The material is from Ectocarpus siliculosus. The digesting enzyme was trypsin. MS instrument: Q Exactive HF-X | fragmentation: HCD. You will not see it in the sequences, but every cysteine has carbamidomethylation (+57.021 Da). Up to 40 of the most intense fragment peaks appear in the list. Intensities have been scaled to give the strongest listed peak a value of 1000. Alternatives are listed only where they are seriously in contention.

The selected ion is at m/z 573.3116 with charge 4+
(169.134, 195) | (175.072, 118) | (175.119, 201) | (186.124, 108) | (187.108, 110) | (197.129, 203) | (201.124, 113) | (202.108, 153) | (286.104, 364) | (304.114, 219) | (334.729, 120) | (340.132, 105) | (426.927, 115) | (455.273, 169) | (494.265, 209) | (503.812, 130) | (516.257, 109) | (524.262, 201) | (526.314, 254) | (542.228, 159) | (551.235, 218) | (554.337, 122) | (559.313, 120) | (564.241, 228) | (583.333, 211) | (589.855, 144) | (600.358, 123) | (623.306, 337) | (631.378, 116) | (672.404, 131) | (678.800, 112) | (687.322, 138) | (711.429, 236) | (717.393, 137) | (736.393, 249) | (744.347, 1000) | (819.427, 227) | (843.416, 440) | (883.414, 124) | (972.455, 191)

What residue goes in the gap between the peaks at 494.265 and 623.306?
Subtraction gives 129.041, which matches the residue mass of glutamate (E) (129.043).

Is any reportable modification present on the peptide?
Yes. Reportable: oxidation on M15 and oxidation on M19.

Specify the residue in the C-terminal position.
K, that is, lysine.

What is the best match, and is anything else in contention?
- RANIAGKPVVTATQM[Oxidation]LESM[Oxidation]IK, probability 99%

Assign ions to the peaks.
494.265 [y4], 623.306 [y5], 736.393 [y6], 455.273 [b4], 526.314 [b5], 583.333 [b6], 711.429 [b7], 503.812 [b10^2], 554.337 [b11^2], 589.855 [b12^2], 559.313 [y5-64], 819.427 [y7-64], 631.378 [b13-18^2]

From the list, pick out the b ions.
b4, b5, b6, b7, b10, b11 and b12.

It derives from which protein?
Pyruvate kinase (Esi_0349_0012, D7FYR2), residues 289 to 309.